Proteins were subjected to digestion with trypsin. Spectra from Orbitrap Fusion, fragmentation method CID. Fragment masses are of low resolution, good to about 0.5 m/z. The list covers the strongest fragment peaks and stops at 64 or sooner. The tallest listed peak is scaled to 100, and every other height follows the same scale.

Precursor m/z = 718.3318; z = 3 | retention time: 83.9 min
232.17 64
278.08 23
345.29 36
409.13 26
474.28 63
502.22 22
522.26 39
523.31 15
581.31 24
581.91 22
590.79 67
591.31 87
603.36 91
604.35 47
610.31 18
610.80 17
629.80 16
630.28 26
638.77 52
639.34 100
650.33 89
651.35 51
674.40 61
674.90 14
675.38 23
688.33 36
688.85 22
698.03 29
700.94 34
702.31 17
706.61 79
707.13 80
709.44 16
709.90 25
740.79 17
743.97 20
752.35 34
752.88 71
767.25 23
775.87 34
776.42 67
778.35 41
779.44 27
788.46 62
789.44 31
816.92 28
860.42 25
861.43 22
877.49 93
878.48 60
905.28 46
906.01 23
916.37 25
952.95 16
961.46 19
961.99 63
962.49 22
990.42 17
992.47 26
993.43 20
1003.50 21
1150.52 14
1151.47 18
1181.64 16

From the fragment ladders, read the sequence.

Charge 3+ and m/z 718.3318 put the neutral mass of the precursor at 2151.974 Da.

y series (read from the C-terminus; start 19.018, water plus a proton):
y2 232.17: +213.15 = maybe G + R, or N + V; order not shown
y3 345.29: +113.12 = L/I
y4 474.28: +128.99 = E
y5 603.36: +129.08 = E
y6 674.40: +71.04 = A
y7 788.46: +114.06 = N
y8 916.37: +127.91 = K/Q
y9 1003.50: +87.13 = S
Whole peptide (MH+) minus the last y ion: 1149.48 = a gap, not read here

With a proton (1.007) as the starting point, the b ladder from the N-terminus reads:
b2 278.08: +277.07 = maybe N + Y; order not shown
b3 409.13: +131.05 = M
b4 522.26: +113.13 = L/I
b5 650.33: +128.07 = K/Q
b6 778.35: +128.02 = K/Q
b7 877.49: +99.14 = V
b8 992.47: +114.98 = D
b10 1150.52: +158.05 = maybe A + S, or G + T; order not shown

Sequence with mass gaps: <277.07>ML(K/Q)(K/Q)VD<158.05>S(K/Q)NAEEL<213.15>. Each L may be isoleucine.

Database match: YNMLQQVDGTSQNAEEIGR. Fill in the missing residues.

- YN: calculated 277.106, observed 277.07
- GT: calculated 158.069, observed 158.05
- GR: calculated 213.123, observed 213.15
Total: 2151.985 Da calculated, 2151.974 Da from the precursor.

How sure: 99%
Labelled peaks:
232.17  y2
345.29  y3
474.28  y4
603.36  y5
674.40  y6
788.46  y7
916.37  y8
1003.50  y9
502.22  y9++
581.31  y11++
638.77  y12++
688.33  y13++
752.35  y14++
278.08  b2
409.13  b3
522.26  b4
650.33  b5
778.35  b6
877.49  b7
992.47  b8
1150.52  b10
775.87  b14++
905.28  b16++
961.46  b17++
629.80  y12-H2O++
860.42  b7-NH3
610.31  b11-H2O++
523.31  b4 13C
604.35  y5 13C
789.44  y7 13C
878.48  b7 13C
993.43  b8 13C